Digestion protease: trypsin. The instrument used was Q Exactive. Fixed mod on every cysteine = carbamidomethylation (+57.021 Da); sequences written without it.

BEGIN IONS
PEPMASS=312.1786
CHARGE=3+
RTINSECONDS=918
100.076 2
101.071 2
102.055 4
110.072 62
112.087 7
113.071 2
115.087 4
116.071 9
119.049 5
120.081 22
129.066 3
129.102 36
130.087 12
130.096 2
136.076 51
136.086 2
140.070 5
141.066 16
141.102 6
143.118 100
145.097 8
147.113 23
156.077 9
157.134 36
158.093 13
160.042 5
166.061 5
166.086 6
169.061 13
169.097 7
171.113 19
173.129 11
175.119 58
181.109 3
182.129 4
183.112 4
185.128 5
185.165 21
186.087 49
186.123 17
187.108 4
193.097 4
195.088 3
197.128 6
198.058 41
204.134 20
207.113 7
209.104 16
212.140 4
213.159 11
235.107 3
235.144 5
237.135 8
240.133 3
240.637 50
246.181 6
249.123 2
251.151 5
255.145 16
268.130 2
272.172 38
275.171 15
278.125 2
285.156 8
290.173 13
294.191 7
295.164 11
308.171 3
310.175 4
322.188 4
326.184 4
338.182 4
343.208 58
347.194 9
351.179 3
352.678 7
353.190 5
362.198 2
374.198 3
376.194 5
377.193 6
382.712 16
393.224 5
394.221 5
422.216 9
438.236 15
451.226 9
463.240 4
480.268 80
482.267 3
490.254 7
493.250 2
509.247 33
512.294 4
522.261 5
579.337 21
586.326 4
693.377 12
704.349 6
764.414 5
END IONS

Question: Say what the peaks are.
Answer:
| m/z | ion |
|---|---|
| 175.119 | y1 +R |
| 272.172 | y2 +P |
| 343.208 | y3 +A |
| 480.268 | y4 +H |
| 240.637 | y4++ |
| 579.337 | y5 +V |
| 290.173 | y5++ |
| 693.377 | y6 +N |
| 347.194 | y6++ |
| 764.414 | y7 +A |
| 382.712 | y7++ |
| 171.113 | b2 +AV |
| 158.093 | y1-NH3 |
| 255.145 | y2-NH3 |
| 326.184 | y3-NH3 |
| 463.240 | y4-NH3 |
| 374.198 | y7-NH3++ |
| 338.182 | b4-H2O |
| 438.236 | b5-NH3 |
| 143.118 | a2 |
| 141.102 | AP-CO internal |
| 169.097 | AP internal |
| 181.109 | HA-CO internal |
| 186.087 | AN internal |
| 209.104 | HA internal |
| 237.135 | VH internal |
| 285.156 | VAN internal |
| 308.171 | VHA internal |
| 351.179 | NVH internal |
| 422.216 | ANVH internal |
| 110.072 | imm H |
| 112.087 | imm R-NH3 |

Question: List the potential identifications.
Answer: AVANVHAPR
Estimated probability: 99%